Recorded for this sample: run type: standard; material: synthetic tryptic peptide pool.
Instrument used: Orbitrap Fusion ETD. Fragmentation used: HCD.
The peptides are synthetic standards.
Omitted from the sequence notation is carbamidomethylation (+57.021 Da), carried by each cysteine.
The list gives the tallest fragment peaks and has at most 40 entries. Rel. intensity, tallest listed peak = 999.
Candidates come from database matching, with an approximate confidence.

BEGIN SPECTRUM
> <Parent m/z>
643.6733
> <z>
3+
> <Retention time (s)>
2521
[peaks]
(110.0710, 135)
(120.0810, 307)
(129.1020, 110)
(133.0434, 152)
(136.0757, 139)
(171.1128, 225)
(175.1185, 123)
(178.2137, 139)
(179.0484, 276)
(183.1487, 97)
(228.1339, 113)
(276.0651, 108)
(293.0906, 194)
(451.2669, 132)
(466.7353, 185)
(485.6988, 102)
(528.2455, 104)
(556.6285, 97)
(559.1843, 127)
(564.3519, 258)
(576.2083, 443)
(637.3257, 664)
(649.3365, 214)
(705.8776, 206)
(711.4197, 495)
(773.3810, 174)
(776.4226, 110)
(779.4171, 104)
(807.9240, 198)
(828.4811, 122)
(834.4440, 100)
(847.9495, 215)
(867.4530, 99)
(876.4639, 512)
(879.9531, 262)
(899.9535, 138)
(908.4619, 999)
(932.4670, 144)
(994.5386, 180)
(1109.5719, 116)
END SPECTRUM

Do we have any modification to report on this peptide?
Yes. To report: oxidation on M11.

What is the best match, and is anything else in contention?
IGGSGFLGQHM(ox)VEQLLAR
Estimated confidence: high, 99%

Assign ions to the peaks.
175.1185 = y1; 649.3365 = y11++; 705.8776 = y12++; 779.4171 = y13++; 807.9240 = y14++; 879.9531 = y16++; 908.4619 = y17++; 171.1128 = b2; 228.1339 = b3; 711.4197 = y6-H2O; 847.9495 = y16-CH4SO++; 876.4639 = y17-CH4SO++; 899.9535 = y17-NH3++; 110.0710 = immonium H; 120.0810 = immonium F

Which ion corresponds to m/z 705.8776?
m/z 705.8776 is identified as y12++, representing the last 12 residues (LGQHMVEQLLAR), charge 2+.